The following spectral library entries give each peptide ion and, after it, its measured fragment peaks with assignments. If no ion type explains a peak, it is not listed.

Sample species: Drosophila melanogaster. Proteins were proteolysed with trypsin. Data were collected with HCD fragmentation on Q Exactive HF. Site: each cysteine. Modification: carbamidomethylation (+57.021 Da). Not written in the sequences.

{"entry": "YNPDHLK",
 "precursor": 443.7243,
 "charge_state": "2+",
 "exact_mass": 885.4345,
 "data": [[70.066, 48, "imm. P"], [84.081, 61, "imm. K-NH3"], [86.097, 42, "imm. L/I"], [110.072, 102, "imm. H"], [129.103, 73, "y1-H2O"], [130.086, 33, "y1-NH3"], [136.076, 999, "imm. Y"], [147.113, 69, "y1"], [223.155, 16, "internal-HL-CO"], [250.118, 58, "a2"], [251.150, 89, "internal-HL"], [253.092, 11, "internal-DH"], [260.198, 57, "y2"], [261.086, 119, "b2-NH3"], [278.114, 119, "b2"], [296.167, 11, "y5-H2O 2+"], [305.172, 47, "y5 2+"], [350.146, 136, "internal-PDH"], [397.256, 123, "y3"], [463.232, 106, "internal-PDHL"], [512.282, 16, "y4"], [591.326, 55, "y5-H2O"], [609.336, 285, "y5"], [723.374, 11, "y6"]]}
Estimated confidence: 0.99

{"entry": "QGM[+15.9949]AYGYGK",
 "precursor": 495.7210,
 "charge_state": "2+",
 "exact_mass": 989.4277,
 "data": [[84.045, 166, "imm. Q-NH3"], [84.081, 360, "imm. K-NH3"], [101.071, 145, "a1"], [101.108, 31, "imm. K"], [129.102, 587, "y1-H2O"], [130.087, 252, "y1-NH3"], [136.076, 303, "imm. Y"], [147.113, 681, "y1"], [168.077, 85, "b2-H2O"], [186.087, 37, "b2"], [186.123, 165, "y2-H2O"], [187.108, 29, "y2-NH3"], [204.134, 657, "y2"], [207.113, 218, "internal-AY-CO"], [235.108, 477, "internal-AY"], [269.125, 76, "b3-CH4SO"], [292.130, 30, "internal-AYG"], [316.096, 999, "b3-NH3"], [367.198, 188, "y3"], [386.145, 27, "b4-H2O"], [387.134, 167, "b4-NH3"], [424.219, 687, "y4"], [486.717, 386, "precursor-H2O 2+"], [587.282, 283, "y5"], [606.237, 88, "b6-H2O"], [658.320, 315, "y6"]]}
Estimated confidence: 0.99

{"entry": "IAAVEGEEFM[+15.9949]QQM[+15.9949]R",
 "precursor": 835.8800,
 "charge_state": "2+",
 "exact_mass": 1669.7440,
 "data": [[120.081, 46, "imm. F"], [157.134, 229, "a2"], [175.119, 149, "y1"], [185.129, 751, "b2"], [242.150, 139, "internal-AAV"], [256.166, 999, "b3"], [300.155, 109, "internal-AVE"], [316.114, 45, "internal-EGE"], [322.154, 97, "y2"], [327.239, 303, "a4"], [355.233, 104, "b4"], [357.177, 53, "internal-AVEG"], [371.192, 153, "internal-AAVE"], [450.211, 102, "y3"], [578.272, 145, "y4"], [661.312, 50, "y5-CH4SO"], [725.308, 138, "y5"], [808.380, 175, "y6-CH4SO"], [872.382, 199, "y6"], [1001.418, 144, "y7"], [1123.484, 568, "y9-CH4SO"], [1130.463, 52, "y8"], [1187.485, 410, "y9"], [1252.530, 450, "y10-CH4SO"], [1316.519, 302, "y10"], [1351.588, 98, "y11-CH4SO"], [1415.602, 52, "y11"]]}
Estimated confidence: 0.99

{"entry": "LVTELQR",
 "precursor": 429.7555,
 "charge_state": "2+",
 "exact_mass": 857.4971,
 "data": [[72.081, 938, "imm. V"], [74.061, 25, "imm. T"], [84.045, 77, "imm. E-H2O"], [86.097, 999, "imm. L/I"], [101.071, 26, "imm. Q"], [102.055, 29, "imm. E"], [175.119, 117, "y1"], [185.165, 779, "a2"], [213.159, 115, "b2"], [286.148, 23, "y2-NH3"], [416.262, 130, "y3"], [545.303, 62, "y4"], [646.352, 316, "y5"]]}
Estimated confidence: 0.90